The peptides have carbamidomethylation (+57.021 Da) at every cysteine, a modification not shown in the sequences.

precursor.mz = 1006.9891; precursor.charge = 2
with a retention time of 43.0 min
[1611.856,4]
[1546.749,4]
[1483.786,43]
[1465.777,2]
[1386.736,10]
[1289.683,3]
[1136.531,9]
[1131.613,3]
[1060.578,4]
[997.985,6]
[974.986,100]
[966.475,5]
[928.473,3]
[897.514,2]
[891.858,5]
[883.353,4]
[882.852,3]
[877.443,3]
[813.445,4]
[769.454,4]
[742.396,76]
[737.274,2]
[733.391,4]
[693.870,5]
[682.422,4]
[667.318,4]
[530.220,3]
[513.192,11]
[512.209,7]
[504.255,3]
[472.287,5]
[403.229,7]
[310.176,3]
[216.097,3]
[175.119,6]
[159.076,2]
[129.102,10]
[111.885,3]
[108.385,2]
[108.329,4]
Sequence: unassigned

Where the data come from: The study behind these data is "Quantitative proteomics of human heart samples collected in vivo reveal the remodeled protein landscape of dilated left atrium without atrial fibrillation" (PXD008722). Derived from Homo sapiens. Sample conditions: material: right atrium biopsy; clinical group: mitral valve regurgitation; fraction: 3. Digestion: trypsin. Precursors were fragmented using HCD; instrument: Q Exactive.